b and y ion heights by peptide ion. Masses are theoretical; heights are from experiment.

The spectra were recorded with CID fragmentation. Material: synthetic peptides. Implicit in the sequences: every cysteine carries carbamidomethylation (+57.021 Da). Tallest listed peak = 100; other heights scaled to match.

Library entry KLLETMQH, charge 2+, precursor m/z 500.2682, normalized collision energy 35
156.077	33	y1
242.186	11	b2
242.660	3	b4++
284.135	5	y2
355.270	12	b3
379.679	1	y6++
415.176	13	y3
436.221	2	y7++
484.313	14	b4
516.224	33	y4
585.361	9	b5
645.266	34	y5
716.401	14	b6
758.350	100	y6
844.460	67	b7
871.434	73	y7

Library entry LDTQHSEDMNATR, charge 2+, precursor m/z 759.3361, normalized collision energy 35
347.204	6	y3
461.247	6	y4
530.727	39	y9++
586.238	19	b10++
592.287	55	y5
594.757	6	y10++
595.283	26	b5
645.281	90	y11++
682.315	13	b6
702.794	16	y12++
707.314	23	y6
811.358	6	b7
836.357	26	y7
923.389	100	y8
926.385	32	b8
1057.426	6	b9
1060.448	74	y9
1171.468	6	b10
1242.505	6	b11

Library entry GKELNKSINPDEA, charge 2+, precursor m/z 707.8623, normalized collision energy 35
219.098	1	y2
315.166	6	b3
334.124	2	y3
428.250	6	b4
431.177	61	y4
437.219	3	y8++
492.777	5	b9++
494.241	2	y9++
541.304	7	b10++
542.293	5	b5
545.220	24	y5
550.783	2	y10++
598.817	51	b11++
615.304	12	y11++
658.304	9	y6
663.338	82	b12++
670.388	28	b6
679.352	6	y12++
745.336	8	y7
757.420	3	b7
870.504	36	b8
873.431	12	y8
984.547	100	b9
987.474	16	y9
1081.600	4	b10
1100.558	15	y10
1196.627	6	b11
1229.601	21	y11

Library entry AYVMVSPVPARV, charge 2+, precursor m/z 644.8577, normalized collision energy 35
235.108	5	b2
274.187	3	y2
319.703	1	y6++
334.176	13	b3
345.224	2	y3
412.753	4	y8++
442.277	63	y4
465.217	17	b4
478.273	2	y9++
527.807	26	y10++
541.346	4	y5
564.285	58	b5
586.318	36	b11++
609.339	8	y11++
638.398	38	y6
651.317	4	b6
725.430	100	y7
748.370	3	b7
824.499	24	y8
847.438	49	b8
955.539	19	y9
1015.528	5	b10
1054.608	4	y10

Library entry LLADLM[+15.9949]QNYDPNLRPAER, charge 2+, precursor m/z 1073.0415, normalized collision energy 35
472.251	4	y4
866.925	15	y14++
952.532	100	y8
1193.551	35	b10
1970.964	4	b17